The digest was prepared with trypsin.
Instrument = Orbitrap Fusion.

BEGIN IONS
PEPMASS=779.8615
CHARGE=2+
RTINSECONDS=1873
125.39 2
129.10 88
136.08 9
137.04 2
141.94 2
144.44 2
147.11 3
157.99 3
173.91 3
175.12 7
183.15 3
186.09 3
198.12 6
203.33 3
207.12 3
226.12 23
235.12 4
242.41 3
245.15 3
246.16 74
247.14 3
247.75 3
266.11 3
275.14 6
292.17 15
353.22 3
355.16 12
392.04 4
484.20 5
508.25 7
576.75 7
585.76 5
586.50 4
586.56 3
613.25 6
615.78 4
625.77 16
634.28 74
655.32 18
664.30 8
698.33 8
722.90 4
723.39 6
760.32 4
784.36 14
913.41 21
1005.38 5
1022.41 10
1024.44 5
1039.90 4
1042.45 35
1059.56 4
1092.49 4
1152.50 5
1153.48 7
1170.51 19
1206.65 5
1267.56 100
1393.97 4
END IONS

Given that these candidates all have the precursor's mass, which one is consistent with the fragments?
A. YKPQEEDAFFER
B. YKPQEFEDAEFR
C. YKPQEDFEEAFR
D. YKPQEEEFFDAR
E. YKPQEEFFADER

YKPQEEEFFDAR, choice D. Matched fragment ions of the b and y series: 10 for A, 9 for B, 9 for C, 13 for D and 10 for E.

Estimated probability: 99%
Assignments:
175.12: y1 +R
246.16: y2 +A
508.25: y4 +FD
655.32: y5 +F
784.36: y6 +E
913.41: y7 +E
1042.45: y8 +E
1170.51: y9 +Q
585.76: y9(2+)
1267.56: y10 +P
634.28: y10(2+)
698.33: y11(2+) +K
292.17: b2 +YK
1024.44: y8-H2O
1152.50: y9-H2O
1153.48: y9-NH3
576.75: y9-H2O(2+)
625.77: y10-NH3(2+)
275.14: b2-NH3
198.12: internal PQ-CO
226.12: internal PQ
355.16: internal PQE
484.20: internal PQEE
613.25: internal PQEEE
760.32: internal PQEEEF
136.08: Imm-Y